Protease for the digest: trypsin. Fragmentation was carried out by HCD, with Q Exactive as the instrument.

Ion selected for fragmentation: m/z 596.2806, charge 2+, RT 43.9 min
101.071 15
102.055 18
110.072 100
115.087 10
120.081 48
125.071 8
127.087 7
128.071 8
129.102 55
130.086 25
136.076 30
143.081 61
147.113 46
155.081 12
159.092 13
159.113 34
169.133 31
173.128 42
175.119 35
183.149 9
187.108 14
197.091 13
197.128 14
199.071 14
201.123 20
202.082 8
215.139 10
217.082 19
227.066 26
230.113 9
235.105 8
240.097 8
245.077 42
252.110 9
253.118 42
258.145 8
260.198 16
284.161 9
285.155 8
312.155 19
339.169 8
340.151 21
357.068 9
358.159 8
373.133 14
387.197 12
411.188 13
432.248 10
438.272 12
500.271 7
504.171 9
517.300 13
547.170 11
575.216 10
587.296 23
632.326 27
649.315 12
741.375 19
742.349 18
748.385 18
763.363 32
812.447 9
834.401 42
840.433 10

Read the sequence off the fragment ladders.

The precursor ion (m/z 596.2806, charge 2+) has a neutral mass of 1190.547 Da.

y ions in order from the C-terminus, measured from water plus a proton (19.018):
y1 147.113: +128.095 = K
y2 260.198: +113.085 = L/I
y4 517.300: +257.102 = a gap that could be A + W, or E + Q
y5 632.326: +115.026 = D
y6 763.363: +131.037 = M
y7 834.401: +71.038 = A
End of the y ladder to MH+: 357.15 = unidentified residues

b series, read from the N-terminus, beginning at a proton (1.007):
b2 245.077: +244.070 = a gap that could be D + E, or M(+15.99) + P
b3 358.159: +113.082 = L/I

What the steps support is [gap 244.070]LAMD[gap 257.102]LK; they leave the rest open. I and L are not distinguished.

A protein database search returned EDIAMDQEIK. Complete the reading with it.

244.070 = ED (calculated 244.070)
257.102 = QE (calculated 257.101)
The peptide's calculated mass is 1190.549 Da.

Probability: 99%
Explained peaks:
imm(Q) 101.071
a1 102.055
y1-H2O 129.102
y1-NH3 130.086
y1 147.113
a2 217.082
b2-H2O 227.066
b2 245.077
y2 260.198
b3-H2O 340.151
b3 358.159
internal DQE 373.133
b4-H2O 411.188
y4-NH3 500.271
y4 517.300
y5 632.326
y6 763.363
y7 834.401